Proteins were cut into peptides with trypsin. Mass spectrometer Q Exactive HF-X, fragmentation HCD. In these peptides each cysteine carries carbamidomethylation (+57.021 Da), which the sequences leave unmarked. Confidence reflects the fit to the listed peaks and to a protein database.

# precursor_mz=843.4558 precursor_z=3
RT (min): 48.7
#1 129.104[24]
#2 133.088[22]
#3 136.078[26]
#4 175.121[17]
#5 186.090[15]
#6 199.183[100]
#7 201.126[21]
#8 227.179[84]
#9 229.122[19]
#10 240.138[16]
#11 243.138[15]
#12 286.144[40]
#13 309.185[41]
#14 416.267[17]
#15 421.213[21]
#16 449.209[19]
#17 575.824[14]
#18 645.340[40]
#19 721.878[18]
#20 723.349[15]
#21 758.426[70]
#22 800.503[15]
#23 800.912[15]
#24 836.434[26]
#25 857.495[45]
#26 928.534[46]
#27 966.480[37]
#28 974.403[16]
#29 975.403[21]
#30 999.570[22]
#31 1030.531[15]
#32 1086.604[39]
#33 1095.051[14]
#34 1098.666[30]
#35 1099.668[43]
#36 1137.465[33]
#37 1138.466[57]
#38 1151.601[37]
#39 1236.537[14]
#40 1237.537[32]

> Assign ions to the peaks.
175.121 is y1 +R, 416.267 is y3 +QI, 645.340 is y5 +ND, 758.426 is y6 +L, 857.495 is y7 +V, 928.534 is y8 +A, 999.570 is y9 +A, 1086.604 is y10 +S, 966.480 is y17^2, 1030.531 is y18^2 +K, 1095.051 is y19^2 +E, 1151.601 is y20^2 +I, 227.179 is b2 +LI, 575.824 is b10^2, 721.878 is b12^2 +YE, 800.912 is b14^2 +SA, 836.434 is b15^2 +A, 199.183 is a2, 243.138 is IE internal, 136.078 is imm Y

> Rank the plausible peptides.
LIIEKPFGHDYESAAVLNDQIR - 0.99